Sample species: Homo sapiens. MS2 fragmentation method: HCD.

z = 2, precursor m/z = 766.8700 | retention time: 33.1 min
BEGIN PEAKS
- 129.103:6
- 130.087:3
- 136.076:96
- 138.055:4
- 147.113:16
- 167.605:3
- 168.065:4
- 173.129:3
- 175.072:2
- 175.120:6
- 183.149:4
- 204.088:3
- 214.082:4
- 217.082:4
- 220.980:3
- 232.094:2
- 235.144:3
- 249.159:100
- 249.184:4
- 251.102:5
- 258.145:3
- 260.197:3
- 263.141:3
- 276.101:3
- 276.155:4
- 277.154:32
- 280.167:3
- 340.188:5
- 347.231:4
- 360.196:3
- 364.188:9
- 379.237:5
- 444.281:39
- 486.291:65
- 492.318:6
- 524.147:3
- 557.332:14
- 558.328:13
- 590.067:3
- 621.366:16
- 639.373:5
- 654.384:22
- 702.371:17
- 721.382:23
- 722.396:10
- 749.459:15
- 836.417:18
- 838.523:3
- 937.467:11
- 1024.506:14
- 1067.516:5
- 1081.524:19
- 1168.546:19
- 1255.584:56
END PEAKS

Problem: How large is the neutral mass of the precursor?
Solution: 1531.725 Da = 2 × (m/z − 1.00728).

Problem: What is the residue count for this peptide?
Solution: It contains 14 residues.

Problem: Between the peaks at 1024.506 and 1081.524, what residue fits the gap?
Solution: Observed 57.018, residue mass 57.021, matched to glycine (G).

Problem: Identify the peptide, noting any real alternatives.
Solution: INHSGSTN(+0.98)YNPSLK, 99%

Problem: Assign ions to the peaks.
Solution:
  129.103 y1-H2O
  130.087 y1-NH3
  136.076 Y immonium
  147.113 y1
  214.082 int. SGS-H2O
  232.094 int. SGS
  260.197 y2
  347.231 y3
  444.281 y4
  558.328 y5
  721.382 y6
  836.417 y7
  937.467 y8
  1024.506 y9
  1081.524 y10
  1168.546 y11

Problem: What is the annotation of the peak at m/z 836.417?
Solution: Ion y7 is the peak at m/z 836.417: the last 7 residues (NYNPSLK), charge 1+.

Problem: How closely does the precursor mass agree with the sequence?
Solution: Theory gives m/z 766.8706; the error is then -0.8 ppm.

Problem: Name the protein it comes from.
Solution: Immunoglobulin heavy variable 4-34 (IGHV4-34, P06331), residues 77 to 90.

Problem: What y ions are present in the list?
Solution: y1, y2, y3, y4, y5, y6, y7, y8, y9, y10 and y11.